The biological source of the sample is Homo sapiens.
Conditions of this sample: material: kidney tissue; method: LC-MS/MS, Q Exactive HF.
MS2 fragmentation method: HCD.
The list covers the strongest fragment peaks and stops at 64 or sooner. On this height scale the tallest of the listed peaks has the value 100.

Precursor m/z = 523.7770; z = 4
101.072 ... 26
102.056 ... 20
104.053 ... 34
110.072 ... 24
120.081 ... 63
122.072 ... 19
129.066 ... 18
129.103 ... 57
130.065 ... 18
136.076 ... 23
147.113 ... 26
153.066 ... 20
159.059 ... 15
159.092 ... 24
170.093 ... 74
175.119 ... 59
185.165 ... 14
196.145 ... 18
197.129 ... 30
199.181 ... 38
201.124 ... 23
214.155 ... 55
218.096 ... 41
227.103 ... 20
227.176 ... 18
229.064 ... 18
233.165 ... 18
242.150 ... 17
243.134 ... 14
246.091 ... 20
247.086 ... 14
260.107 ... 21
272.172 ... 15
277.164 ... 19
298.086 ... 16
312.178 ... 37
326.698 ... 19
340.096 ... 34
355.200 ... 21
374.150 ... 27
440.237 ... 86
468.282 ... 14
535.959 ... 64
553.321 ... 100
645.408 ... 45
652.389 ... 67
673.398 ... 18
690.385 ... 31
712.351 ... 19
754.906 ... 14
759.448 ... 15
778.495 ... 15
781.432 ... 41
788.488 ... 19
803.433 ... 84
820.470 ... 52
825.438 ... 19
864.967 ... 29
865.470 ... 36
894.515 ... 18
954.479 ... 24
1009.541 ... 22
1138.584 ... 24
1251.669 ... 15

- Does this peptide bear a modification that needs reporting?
  No modifications to list.

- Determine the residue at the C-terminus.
  Arginine (R)

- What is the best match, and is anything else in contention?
  NMQIPEKLEDLEVIQHR (99%)

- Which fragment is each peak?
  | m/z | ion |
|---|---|
| 175.119 | y1 +R |
| 312.178 | y2 +H |
| 440.237 | y3 +Q |
| 553.321 | y4 +I |
| 277.164 | y4++ |
| 652.389 | y5 +V |
| 326.698 | y5++ |
| 781.432 | y6 +E |
| 894.515 | y7 +L |
| 1009.541 | y8 +D |
| 1138.584 | y9 +E |
| 1251.669 | y10 +L |
| 690.385 | y11++ +K |
| 754.906 | y12++ +E |
| 803.433 | y13++ +P |
| 535.959 | y13+++ |
| 246.091 | b2 +NM |
| 374.150 | b3 +Q |
| 229.064 | b2-NH3 |
| 218.096 | a2 |
| 214.155 | internal QI-CO |
| 227.103 | internal PE |
| 242.150 | internal QI |
| 243.134 | internal LE |
| 260.107 | internal MQ |
| 355.200 | internal PEK |
| 468.282 | internal IPEK |
| 712.351 | internal PEKLED |
| 101.072 | immonium Q |
| 102.056 | immonium E |
| 104.053 | immonium M |
| 110.072 | immonium H |